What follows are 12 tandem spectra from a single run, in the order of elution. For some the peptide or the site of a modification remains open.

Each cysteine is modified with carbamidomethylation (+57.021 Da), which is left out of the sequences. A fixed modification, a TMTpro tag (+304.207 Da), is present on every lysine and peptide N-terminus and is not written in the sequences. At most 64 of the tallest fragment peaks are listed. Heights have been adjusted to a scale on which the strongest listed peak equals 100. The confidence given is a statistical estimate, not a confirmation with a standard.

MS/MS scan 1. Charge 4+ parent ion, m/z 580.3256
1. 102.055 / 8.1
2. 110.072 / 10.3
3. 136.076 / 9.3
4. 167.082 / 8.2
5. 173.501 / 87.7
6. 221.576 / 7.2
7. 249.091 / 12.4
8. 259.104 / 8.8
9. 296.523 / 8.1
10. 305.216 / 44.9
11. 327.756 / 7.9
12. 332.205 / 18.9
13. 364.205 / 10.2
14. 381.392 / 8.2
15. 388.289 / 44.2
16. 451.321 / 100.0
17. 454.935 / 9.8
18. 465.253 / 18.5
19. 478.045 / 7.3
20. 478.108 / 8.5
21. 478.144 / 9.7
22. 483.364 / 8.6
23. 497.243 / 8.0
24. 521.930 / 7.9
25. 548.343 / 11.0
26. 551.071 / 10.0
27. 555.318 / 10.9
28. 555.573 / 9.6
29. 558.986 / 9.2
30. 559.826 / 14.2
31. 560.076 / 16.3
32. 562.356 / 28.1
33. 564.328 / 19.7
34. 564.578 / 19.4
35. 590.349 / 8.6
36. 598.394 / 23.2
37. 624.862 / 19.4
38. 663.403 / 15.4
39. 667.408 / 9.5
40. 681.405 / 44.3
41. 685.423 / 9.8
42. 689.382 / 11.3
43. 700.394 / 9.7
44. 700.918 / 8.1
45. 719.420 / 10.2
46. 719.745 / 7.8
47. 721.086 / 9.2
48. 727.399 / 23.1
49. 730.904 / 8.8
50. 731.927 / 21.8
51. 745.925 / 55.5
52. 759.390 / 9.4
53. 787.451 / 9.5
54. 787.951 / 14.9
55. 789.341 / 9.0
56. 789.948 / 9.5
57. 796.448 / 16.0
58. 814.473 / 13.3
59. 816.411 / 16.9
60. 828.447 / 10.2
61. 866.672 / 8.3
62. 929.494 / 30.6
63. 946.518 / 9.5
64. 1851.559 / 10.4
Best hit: unidentified

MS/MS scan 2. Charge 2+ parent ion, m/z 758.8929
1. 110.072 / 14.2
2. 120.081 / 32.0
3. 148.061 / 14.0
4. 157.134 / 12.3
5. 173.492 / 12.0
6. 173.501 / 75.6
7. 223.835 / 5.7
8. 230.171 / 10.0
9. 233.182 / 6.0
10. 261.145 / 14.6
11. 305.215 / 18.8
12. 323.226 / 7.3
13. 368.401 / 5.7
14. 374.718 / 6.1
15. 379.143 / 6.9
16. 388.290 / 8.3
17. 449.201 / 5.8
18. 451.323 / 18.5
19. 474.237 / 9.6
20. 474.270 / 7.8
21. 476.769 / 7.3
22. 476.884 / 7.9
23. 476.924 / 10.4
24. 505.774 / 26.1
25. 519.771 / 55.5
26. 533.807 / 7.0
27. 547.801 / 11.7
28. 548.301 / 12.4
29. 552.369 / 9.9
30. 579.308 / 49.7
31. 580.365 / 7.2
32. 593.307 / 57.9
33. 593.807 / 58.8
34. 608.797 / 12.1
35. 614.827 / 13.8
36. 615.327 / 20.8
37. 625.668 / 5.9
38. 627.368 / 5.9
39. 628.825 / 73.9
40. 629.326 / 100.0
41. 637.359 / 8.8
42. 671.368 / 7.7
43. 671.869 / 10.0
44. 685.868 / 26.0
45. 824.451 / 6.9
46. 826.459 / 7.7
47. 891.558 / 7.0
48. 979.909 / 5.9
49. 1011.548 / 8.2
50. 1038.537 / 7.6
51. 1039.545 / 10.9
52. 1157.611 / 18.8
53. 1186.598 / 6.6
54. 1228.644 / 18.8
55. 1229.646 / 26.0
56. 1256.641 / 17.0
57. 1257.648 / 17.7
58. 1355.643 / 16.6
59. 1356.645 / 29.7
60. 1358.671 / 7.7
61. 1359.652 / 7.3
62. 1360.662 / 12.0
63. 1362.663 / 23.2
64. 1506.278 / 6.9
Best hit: RVSSGSCFALE
Confidence in the match: 0.40
Alternative assignments: nothing close
Matched peaks:
  120.081 F immonium
  148.061 y1
  261.145 y2
  305.215 intact tag
  379.143 int CFA
  519.771 b7^2
  593.307 b8^2
  593.807 b8^2 iso1
  628.825 b9^2
  629.326 b9^2 iso1
  1038.537 b7
  1228.644 a9
  1229.646 a9 iso1
  1256.641 b9
  1257.648 b9 iso1

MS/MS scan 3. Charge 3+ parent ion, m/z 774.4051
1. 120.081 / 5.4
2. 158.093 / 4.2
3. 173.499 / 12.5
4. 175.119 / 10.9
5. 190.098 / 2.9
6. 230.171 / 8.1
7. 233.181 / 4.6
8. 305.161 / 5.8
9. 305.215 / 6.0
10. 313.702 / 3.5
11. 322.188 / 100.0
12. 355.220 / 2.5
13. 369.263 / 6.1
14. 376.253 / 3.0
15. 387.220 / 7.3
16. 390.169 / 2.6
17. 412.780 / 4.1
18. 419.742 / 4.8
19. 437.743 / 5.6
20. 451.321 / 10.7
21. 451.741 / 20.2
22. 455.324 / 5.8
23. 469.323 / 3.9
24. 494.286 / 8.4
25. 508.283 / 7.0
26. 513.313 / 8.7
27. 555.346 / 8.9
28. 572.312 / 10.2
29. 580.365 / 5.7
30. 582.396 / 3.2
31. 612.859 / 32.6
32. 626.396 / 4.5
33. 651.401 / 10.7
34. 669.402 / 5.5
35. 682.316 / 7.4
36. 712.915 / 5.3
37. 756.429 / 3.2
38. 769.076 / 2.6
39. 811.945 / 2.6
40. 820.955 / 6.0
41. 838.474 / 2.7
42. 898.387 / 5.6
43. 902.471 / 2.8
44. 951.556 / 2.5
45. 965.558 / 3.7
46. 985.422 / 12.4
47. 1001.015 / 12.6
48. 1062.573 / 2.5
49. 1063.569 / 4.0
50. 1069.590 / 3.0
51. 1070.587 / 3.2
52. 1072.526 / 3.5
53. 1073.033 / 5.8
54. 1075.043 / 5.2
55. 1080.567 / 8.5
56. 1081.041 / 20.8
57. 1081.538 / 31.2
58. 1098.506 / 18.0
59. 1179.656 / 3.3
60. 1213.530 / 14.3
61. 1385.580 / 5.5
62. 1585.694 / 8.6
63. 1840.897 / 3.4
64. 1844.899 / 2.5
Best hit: ADYLALVFEREDSYLGR
Confidence in the match: 0.45
Alternative assignments: nothing close
Matched peaks:
  120.081 F immonium
  158.093 y1-NH3
  175.119 y1
  305.215 intact tag
  376.253 b1
  508.283 y4
  838.474 b5
  951.556 b6
  1179.656 b8-H2O
Looks chimeric with: KSLGDDISSETSGDFR (3+, m/z 774.74): y2 322.188, y6 682.316, y8 898.387, y9 985.422, y10 1098.506, y11 1213.530, y13 1385.580, y15 1585.694

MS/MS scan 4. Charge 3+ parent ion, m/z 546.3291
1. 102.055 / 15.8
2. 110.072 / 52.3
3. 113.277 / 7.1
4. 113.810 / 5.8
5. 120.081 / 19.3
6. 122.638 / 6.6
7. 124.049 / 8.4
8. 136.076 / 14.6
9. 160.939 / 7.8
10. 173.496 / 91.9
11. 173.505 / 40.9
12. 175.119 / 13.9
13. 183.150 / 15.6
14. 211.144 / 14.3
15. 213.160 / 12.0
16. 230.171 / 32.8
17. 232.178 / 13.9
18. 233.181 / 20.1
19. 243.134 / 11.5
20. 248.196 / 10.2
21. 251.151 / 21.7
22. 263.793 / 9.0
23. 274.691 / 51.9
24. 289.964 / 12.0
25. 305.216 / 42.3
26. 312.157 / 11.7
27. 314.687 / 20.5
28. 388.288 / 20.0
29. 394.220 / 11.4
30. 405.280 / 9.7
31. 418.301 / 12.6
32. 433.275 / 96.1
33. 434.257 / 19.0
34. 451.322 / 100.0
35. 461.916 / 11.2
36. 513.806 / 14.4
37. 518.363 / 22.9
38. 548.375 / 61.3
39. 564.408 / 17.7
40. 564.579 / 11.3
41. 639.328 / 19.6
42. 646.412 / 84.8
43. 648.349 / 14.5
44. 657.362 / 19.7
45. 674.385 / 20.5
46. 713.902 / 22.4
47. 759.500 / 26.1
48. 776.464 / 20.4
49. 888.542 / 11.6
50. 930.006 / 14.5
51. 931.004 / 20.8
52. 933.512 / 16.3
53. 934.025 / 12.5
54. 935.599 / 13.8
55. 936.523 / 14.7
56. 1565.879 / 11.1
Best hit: ELVLESNPK
Confidence in the match: 0.80
Alternative assignments: nothing close
Matched peaks:
  102.055 E immonium
  274.691 y2^2
  305.216 intact tag
  434.257 b1
  451.322 y1
  548.375 y2
  646.412 b3
  759.500 b4
  888.542 b5

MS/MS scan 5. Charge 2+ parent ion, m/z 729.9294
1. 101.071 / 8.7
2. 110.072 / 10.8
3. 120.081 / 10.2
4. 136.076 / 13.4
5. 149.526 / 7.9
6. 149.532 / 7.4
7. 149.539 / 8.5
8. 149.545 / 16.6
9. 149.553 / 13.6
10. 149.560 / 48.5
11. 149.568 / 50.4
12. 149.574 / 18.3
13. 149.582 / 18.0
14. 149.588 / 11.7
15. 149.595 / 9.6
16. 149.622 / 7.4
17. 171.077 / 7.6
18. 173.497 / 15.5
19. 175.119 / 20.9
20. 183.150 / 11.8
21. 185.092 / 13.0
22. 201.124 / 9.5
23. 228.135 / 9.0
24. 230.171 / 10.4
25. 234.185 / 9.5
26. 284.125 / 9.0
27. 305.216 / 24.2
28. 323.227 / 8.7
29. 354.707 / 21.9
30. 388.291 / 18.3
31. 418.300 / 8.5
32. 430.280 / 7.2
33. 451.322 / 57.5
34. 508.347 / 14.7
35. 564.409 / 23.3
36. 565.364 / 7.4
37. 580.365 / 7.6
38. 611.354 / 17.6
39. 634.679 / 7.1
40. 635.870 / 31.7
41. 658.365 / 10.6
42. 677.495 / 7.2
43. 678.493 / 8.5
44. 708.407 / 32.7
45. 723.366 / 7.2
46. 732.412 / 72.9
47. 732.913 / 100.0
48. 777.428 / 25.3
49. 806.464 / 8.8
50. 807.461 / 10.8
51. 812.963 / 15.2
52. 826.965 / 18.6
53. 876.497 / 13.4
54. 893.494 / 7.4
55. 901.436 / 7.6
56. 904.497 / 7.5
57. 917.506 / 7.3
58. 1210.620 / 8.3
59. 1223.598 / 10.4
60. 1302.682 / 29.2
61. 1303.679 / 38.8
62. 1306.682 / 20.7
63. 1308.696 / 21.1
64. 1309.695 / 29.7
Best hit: no confident match

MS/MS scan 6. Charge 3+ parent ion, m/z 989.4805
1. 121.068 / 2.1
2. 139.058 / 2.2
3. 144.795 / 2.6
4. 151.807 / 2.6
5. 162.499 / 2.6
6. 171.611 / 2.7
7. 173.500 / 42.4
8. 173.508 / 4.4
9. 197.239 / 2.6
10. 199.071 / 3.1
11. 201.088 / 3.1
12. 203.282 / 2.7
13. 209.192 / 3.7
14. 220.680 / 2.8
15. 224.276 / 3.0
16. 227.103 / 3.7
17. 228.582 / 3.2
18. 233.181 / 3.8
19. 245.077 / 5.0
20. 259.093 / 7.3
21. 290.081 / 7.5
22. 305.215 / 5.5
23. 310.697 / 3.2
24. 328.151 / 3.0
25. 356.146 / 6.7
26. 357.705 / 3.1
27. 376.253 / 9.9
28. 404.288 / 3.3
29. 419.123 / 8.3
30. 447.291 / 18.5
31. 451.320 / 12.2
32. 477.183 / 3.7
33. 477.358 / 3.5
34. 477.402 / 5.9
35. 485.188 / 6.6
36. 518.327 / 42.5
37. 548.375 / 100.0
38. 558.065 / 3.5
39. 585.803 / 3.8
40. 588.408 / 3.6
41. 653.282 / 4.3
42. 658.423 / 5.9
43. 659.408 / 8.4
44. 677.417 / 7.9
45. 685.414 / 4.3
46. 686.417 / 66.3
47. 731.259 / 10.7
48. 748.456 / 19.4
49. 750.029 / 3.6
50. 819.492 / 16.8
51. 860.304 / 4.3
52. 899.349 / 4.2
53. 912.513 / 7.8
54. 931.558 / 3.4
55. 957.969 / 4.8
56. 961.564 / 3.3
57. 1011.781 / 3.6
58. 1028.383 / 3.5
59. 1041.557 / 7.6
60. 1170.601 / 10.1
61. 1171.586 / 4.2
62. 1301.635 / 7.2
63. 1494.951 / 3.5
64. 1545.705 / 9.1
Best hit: no confident match

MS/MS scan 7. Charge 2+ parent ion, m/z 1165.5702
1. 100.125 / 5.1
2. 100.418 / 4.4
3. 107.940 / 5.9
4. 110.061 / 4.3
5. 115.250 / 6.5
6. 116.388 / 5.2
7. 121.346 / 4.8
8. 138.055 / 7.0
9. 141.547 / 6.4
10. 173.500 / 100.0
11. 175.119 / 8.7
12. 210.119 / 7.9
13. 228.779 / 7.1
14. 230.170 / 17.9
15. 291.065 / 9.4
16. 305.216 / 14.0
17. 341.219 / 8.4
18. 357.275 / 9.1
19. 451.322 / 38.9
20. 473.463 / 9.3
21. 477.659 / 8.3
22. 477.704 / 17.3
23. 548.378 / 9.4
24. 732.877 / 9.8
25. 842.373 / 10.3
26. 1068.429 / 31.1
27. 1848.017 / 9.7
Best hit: none found

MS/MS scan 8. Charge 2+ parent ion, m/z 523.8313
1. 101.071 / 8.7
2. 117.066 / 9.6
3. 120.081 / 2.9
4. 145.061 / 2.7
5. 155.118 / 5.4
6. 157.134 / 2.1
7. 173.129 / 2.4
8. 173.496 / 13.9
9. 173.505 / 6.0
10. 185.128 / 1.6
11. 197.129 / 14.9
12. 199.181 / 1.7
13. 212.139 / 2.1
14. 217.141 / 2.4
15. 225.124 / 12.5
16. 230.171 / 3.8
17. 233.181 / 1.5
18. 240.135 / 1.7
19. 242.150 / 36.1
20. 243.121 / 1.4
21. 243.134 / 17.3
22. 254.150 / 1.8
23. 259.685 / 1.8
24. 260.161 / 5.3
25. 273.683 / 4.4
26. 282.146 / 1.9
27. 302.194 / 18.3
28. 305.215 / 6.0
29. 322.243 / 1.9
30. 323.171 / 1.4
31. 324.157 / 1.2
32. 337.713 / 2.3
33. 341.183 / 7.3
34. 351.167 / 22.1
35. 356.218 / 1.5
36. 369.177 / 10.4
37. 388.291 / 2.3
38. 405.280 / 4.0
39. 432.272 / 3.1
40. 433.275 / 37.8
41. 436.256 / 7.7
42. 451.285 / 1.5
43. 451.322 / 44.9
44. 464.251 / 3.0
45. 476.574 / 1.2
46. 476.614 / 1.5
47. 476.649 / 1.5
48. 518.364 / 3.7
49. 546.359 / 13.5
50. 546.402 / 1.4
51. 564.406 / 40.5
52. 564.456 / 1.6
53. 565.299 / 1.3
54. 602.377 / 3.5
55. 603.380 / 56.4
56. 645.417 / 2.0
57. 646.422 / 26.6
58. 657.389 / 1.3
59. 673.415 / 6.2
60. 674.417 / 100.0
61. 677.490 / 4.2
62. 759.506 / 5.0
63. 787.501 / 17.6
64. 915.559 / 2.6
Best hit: QIGALQL
Confidence in the match: 0.85
Alternative assignments: nothing close
Matched peaks:
  101.071 Q immonium
  157.134 int AL-CO
  185.128 int AL
  242.150 y2-H2O
  243.134 y2-NH3
  260.161 y2
  305.215 intact tag
  356.218 y3-NH3
  405.280 a1
  433.275 b1
  518.364 a2
  546.359 b2
  603.380 b3
  646.422 a4
  657.389 b4-NH3
  674.417 b4
  759.506 a5
  787.501 b5
  915.559 b6

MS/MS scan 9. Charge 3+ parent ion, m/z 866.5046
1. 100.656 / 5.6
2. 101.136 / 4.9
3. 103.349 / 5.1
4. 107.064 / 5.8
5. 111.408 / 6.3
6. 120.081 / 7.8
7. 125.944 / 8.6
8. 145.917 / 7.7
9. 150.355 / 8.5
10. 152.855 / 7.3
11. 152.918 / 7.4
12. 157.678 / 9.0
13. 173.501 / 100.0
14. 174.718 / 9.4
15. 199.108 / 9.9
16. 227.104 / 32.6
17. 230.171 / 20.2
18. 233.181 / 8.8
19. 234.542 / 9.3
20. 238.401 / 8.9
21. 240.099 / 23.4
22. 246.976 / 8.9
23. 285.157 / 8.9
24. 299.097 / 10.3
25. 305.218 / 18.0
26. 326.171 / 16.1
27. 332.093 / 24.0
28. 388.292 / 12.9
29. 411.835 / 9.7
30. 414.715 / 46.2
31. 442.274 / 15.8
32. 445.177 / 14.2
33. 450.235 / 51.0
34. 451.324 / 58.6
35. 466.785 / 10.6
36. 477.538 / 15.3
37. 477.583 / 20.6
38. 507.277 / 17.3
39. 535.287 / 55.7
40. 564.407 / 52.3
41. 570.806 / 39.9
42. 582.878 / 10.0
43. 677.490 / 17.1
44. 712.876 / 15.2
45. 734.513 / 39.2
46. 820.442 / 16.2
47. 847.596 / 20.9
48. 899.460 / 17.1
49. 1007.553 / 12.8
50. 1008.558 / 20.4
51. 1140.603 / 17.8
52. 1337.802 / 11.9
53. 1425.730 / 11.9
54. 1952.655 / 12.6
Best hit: unassigned
Several fragments fit a peptide of similar m/z: HEAGEALGAIGNPEVLGLLK (3+, m/z 866.17): y2 564.407, y3 677.490, y4 734.513, y5 847.596, b6 899.460, b9 1140.603

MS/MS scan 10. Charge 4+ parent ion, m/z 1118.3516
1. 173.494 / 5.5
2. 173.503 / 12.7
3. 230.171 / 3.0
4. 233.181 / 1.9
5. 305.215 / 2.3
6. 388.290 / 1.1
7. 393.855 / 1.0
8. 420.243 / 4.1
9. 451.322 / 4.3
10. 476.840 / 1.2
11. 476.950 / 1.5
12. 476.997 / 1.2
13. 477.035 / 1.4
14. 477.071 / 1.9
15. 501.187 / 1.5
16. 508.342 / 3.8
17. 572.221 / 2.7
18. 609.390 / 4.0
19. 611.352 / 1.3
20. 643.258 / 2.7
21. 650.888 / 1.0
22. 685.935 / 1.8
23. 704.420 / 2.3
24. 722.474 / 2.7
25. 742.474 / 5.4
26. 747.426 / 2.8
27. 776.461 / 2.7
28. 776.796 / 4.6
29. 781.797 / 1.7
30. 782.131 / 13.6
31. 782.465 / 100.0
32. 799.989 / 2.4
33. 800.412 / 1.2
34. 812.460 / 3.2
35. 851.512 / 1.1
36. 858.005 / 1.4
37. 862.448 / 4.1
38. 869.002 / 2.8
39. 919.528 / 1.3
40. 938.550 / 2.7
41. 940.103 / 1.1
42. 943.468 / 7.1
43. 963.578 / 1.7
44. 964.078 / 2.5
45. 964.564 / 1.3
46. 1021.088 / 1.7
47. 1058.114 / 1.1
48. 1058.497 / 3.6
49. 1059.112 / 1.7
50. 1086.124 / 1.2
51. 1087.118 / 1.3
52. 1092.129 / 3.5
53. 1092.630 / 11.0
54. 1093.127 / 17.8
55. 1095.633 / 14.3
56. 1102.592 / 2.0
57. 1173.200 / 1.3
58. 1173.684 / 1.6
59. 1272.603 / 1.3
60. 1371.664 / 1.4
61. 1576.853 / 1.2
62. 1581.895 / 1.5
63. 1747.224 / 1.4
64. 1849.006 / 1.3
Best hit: no confident match

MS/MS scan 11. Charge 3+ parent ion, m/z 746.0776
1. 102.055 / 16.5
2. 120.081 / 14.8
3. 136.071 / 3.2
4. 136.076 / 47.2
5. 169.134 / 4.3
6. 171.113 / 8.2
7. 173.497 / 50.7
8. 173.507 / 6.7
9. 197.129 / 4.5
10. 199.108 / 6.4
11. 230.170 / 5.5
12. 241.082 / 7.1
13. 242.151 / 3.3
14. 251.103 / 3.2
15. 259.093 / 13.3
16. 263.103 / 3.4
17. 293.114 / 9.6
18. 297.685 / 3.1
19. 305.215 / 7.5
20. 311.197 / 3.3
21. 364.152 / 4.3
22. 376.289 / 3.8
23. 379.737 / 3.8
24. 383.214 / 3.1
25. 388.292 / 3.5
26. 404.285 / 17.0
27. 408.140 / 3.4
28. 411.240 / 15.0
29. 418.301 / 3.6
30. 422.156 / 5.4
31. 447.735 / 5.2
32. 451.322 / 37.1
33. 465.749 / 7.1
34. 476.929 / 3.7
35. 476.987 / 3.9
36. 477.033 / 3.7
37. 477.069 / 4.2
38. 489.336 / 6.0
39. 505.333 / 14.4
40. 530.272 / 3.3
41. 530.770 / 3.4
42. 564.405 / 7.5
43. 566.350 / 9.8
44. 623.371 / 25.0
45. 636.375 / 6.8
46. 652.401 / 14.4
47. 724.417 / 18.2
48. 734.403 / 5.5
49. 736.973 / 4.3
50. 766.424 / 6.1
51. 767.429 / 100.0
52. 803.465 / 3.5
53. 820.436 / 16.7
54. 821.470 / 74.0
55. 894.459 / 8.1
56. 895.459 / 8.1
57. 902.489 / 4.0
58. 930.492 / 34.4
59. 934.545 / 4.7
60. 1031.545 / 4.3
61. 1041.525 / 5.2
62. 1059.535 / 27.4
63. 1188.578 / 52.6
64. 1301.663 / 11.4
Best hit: unknown
Several fragments fit a peptide of similar m/z: VTFDYEELLPTGDK (3+, m/z 745.74): y1 451.322, b2 505.333, y2 566.350, y3 623.371, b3 652.401, y4 724.417, b4 767.429, y5 821.470, b5 930.492, b6 1059.535, b7 1188.578, b8 1301.663

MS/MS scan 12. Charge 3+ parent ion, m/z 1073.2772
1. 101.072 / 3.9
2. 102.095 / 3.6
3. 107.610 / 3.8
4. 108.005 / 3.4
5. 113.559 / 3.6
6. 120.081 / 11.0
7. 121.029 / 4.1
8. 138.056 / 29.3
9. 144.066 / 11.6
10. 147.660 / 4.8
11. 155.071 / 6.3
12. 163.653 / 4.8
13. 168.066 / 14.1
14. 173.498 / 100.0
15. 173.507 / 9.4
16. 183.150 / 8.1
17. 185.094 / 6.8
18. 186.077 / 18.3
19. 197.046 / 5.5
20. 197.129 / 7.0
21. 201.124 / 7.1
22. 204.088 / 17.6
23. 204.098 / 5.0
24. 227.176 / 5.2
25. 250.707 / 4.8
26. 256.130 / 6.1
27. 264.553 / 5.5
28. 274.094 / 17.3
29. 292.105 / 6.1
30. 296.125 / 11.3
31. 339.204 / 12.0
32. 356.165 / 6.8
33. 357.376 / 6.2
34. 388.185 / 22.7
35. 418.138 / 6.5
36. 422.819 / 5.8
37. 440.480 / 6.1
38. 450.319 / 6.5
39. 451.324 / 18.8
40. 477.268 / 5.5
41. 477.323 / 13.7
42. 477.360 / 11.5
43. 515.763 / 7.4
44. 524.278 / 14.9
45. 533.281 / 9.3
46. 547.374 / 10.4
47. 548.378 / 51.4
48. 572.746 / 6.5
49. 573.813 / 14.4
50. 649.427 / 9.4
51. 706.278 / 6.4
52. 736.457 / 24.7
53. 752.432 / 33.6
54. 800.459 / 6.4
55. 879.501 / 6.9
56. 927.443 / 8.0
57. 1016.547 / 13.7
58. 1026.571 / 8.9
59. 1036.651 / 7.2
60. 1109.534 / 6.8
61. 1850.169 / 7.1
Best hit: unknown

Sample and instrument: The sample was obtained from Mus musculus. Cleavage enzyme: trypsin. The mass spectrometer used was Orbitrap Fusion, with HCD as the fragmentation method.